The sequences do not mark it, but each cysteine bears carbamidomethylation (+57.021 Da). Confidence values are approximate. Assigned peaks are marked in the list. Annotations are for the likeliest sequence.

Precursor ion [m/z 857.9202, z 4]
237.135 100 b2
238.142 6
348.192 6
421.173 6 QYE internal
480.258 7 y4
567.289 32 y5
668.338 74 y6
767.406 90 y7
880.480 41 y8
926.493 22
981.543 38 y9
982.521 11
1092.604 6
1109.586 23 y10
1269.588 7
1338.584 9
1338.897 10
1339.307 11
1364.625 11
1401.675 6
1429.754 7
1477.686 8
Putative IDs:
- VHPIDVTHLDDTQELADQYEQTLVTSFASR (0.90)
PTMs: none | Elemental formula: C149H230N40O53 | Error: -0.4 ppm | Intensity explained: 77% | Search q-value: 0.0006 | Neutral mass: 3427.652 Da

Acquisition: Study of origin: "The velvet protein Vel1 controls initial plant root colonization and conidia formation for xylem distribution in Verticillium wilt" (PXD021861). The sample under study is from Verticillium dahliae JR2. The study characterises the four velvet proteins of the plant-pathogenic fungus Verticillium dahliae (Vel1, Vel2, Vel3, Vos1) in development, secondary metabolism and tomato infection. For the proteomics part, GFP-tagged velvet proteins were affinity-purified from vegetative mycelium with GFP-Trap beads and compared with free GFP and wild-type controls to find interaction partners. Sample conditions: strain: JR2; material: mycelium; medium: potato dextrose medium; time: 72 h growth; extract: GFP-Trap affinity pull-down. The peptides result from digestion with trypsin. For these measurements the instrument was Q Exactive HF. Fragment peaks have been charge-reduced to 1+ wherever their charge could be determined.